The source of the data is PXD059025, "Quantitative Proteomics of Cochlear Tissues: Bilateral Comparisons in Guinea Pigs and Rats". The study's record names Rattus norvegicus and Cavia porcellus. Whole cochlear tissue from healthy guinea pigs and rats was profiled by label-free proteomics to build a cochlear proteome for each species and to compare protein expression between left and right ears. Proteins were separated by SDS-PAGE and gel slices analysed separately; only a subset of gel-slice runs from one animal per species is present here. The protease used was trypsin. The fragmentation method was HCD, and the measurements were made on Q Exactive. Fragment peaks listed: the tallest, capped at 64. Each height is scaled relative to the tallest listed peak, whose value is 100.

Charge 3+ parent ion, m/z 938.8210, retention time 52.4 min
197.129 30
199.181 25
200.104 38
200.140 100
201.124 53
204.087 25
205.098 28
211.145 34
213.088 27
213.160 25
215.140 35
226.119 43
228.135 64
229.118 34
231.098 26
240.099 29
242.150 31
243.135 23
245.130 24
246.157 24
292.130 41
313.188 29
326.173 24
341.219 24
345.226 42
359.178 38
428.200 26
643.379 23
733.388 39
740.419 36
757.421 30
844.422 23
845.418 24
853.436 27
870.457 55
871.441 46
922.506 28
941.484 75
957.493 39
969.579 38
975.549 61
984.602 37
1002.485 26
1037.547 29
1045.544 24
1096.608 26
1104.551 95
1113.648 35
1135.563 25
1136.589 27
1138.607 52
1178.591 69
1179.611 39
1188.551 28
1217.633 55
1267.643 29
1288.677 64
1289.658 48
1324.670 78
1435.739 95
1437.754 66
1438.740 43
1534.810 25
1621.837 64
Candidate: NLMSLTEYQISVFAIYAHTASEGLR
Chance of being right: 99%
PTMs: none | Calculated monoisotopic mass: 2813.4058 Da | Bond coverage: 11 of 24 | Taxon: Cavia porcellus
Assignments: {"a2": 200.14, "b2": 228.14, "y3": 345.23, "b3": 359.18, "b4-H2O": 428.20, "y7": 733.39, "y9": 941.48, "y10": 1104.55, "y11": 1217.63, "y12": 1288.68, "y13": 1435.74, "y14": 1534.81, "y15": 1621.84}